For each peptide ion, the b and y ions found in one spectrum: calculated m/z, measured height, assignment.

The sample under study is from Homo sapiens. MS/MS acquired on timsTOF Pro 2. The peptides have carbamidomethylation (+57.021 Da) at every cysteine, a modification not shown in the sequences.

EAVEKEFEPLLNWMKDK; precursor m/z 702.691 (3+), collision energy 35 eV
262.1397 | 319 <y2>
300.1554 | 417 <b3>
390.2347 | 387 <y3>
411.2024 | 557 <y6++>
429.1980 | 689 <b4>
467.7444 | 999 <y7++>
481.7269 | 689 <b8++>
521.2752 | 289 <y4>
524.2864 | 489 <y8++>
530.2533 | 812 <b9++>
572.8128 | 931 <y9++>
586.7953 | 893 <b10++>
637.3341 | 459 <y10++>
686.3356 | 676 <b6>
707.3545 | 463 <y5>
710.8683 | 459 <y11++>
821.3975 | 935 <y6>
833.4039 | 642 <b7>
839.4371 | 111 <y13++>
903.9584 | 957 <y14++>
934.4815 | 463 <y7>
953.4926 | 276 <y15++>
962.4465 | 459 <b8>
980.4797 | 370 <b16++>
1047.5656 | 94 <y8>
1059.4993 | 434 <b9>
1144.6183 | 434 <y9>
1172.5834 | 272 <b10>
1273.6609 | 242 <y10>
1285.6675 | 565 <b11>
1399.7103 | 268 <b12>

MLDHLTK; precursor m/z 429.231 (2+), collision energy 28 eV
360.1588 | 746 <b3>
498.3035 | 750 <y4>
610.3018 | 451 <b5>
613.3304 | 999 <y5>
711.3494 | 485 <b6>
726.4145 | 413 <y6>

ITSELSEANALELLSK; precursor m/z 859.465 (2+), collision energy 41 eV
431.2137 | 689 <b4>
544.2977 | 562 <b5>
702.4396 | 528 <y6>
887.5197 | 413 <y8>
958.5568 | 999 <y9>
1087.5994 | 270 <y10>
1174.6313 | 310 <y11>
1258.6161 | 230 <b12>

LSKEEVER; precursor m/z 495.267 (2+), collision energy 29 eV
329.2183 | 405 <b3>
458.2609 | 561 <b4>
532.2725 | 999 <y4>
661.3151 | 909 <y5>
789.4101 | 360 <y6>
815.4146 | 213 <b7>
876.4421 | 663 <y7>

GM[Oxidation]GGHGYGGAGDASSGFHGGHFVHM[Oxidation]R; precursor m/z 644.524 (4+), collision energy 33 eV
322.1544 | 540 <y2>
367.1398 | 999 <b8++>
459.2133 | 775 <y3>
459.6798 | 912 <b11++>
513.1874 | 459 <b6>
517.1932 | 982 <b12++>
547.2590 | 999 <y9++>
558.2817 | 388 <y4>
649.3040 | 840 <y11++>
676.2508 | 660 <b7>
692.8200 | 650 <y12++>
705.3501 | 55 <y5>
733.2722 | 802 <b8>
736.3360 | 934 <y13++>
771.8546 | 710 <y14++>
790.2937 | 459 <b9>
829.3680 | 732 <y15++>
842.4090 | 655 <y6>
857.8788 | 704 <y16++>
861.3308 | 453 <b10>
893.3973 | 562 <y17++>
918.3523 | 639 <b11>
921.9081 | 704 <y18++>
935.8691 | 688 <b21++>
956.4519 | 415 <y8>
1033.3793 | 76 <b12>

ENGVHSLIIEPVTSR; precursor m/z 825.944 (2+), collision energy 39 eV
363.1987 | 612 <y3>
400.1827 | 782 <b4>
559.3198 | 279 <y5>
688.3624 | 705 <y6>
737.3577 | 449 <b7>
850.4418 | 418 <b8>
914.5306 | 999 <y8>
963.5258 | 728 <b9>
1027.6146 | 720 <y9>
1114.6466 | 635 <y10>
1251.7056 | 387 <y11>